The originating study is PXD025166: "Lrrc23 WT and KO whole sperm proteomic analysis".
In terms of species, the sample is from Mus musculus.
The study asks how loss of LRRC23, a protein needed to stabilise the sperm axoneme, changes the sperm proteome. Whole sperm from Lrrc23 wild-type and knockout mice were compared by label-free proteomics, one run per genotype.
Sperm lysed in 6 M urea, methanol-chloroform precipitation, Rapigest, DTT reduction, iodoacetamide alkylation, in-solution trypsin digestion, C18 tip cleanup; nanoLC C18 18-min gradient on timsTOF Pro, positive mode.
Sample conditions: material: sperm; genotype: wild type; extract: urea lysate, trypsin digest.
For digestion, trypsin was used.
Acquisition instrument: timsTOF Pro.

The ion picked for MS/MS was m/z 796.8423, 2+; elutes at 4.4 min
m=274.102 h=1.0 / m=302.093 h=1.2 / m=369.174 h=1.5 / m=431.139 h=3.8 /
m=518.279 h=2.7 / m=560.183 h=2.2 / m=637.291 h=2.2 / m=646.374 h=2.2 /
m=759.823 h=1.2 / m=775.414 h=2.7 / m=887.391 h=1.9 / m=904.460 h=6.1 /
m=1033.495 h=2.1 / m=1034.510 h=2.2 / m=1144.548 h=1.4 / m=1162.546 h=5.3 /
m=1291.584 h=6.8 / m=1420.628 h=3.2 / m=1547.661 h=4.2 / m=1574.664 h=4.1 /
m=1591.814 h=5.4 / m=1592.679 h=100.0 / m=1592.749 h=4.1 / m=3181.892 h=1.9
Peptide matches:
#1 [+57.0215]-DEEEEEEKLEEK [0.80]
#2 D[+57.0215]EEEEEEKLEEK [0.10]
The doubt is over which residue is modified.
Protein match: Calnexin (Canx, P35564)
Species: Mus musculus
Marked peaks, assuming the first: precursor (1592.679); y10 (1291.584); y7 (904.460); y9 (1162.546); b3 (431.139); y11 (1420.628); y4 (518.279); y6 (775.414); y10-H2O 2+ (637.291); b4 (560.183); y5 (646.374); y8 (1033.495); b2 (302.093); a2 (274.102)